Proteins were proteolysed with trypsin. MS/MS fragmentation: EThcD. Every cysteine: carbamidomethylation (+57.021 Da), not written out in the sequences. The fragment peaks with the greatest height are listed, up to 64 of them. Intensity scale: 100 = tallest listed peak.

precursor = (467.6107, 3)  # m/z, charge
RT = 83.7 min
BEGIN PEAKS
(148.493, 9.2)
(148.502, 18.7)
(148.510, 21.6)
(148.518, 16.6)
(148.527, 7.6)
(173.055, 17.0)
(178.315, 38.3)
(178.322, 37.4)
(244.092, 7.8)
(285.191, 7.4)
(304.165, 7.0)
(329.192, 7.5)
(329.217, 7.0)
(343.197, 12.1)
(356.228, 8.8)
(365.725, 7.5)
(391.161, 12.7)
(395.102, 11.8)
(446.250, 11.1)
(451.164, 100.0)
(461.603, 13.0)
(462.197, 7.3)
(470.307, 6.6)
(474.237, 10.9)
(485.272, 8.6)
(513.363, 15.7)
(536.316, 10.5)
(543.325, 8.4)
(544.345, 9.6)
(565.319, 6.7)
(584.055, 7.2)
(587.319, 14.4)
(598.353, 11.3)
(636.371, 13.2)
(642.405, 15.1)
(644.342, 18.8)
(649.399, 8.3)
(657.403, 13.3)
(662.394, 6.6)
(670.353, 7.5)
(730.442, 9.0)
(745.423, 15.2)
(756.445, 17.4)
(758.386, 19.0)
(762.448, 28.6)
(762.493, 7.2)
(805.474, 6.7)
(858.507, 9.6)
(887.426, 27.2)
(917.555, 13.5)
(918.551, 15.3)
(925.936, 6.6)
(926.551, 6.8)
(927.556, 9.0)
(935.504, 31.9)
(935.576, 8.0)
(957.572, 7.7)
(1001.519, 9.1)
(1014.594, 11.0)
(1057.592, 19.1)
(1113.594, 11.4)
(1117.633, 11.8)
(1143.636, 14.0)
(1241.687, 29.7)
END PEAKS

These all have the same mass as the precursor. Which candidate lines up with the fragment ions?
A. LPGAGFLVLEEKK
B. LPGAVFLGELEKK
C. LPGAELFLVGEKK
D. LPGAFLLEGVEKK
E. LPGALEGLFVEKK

Option C. Ion matches (b, y, c and z): 6 for A, 6 for B, 13 for C, 7 for D and 7 for E.

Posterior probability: 99%
Peaks accounted for:
285.191 → c3
356.228 → c4
461.603 → parent-H2O³⁺
485.272 → c5
598.353 → c6
636.371 → c12²⁺
657.403 → z6
745.423 → c7
805.474 → z7+H
858.507 → c8
917.555 → z8
918.551 → z8 iso1
957.572 → c9
1014.594 → c10
1117.633 → z10
1143.636 → c11